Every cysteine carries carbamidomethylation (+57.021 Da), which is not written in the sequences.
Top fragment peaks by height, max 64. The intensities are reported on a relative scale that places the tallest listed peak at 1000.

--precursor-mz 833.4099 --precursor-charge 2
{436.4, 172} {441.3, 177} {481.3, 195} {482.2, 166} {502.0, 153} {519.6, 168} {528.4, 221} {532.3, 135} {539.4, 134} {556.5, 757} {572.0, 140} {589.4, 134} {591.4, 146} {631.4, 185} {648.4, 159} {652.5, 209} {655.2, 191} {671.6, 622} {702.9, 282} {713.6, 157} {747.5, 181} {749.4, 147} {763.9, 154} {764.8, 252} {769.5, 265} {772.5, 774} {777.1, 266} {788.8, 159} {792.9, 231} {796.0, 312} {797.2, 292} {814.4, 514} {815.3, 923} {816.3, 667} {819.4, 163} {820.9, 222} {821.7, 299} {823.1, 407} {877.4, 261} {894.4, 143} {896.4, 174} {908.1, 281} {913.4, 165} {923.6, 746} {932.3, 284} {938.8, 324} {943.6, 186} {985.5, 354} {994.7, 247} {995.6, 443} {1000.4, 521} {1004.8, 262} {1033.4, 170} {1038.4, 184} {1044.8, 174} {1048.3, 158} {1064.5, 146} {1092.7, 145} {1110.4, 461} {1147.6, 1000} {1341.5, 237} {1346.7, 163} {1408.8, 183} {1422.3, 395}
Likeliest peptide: SGLNFFDLTDPTNPK, confident, 99%
Formula: C75H112N18O25 | Mass error: +0.4 ppm | Share of listed intensity explained: 30% | Observed mass: 1664.805 Da | Residues whose order the peaks leave open: S1-L3, N4-F5, D7-L8, P11-K15
Peaks accounted for:
- 1147.6: y10
- 772.5: y7
- 556.5: y5
- 671.6: y6
- 1000.4: y9
- 1110.4: b10
- 995.6: b9
- 877.4: b8-NH3
- 1408.8: y12
- 441.3: y4-H2O
- 648.4: b6-H2O
- 894.4: b8

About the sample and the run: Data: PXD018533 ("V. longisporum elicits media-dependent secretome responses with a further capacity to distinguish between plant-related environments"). The sample is from Verticillium longisporum. The proteins were cleaved with trypsin. Instrument: LTQ Orbitrap Velos, CID. Fragment m/z values are accurate only to about 0.5.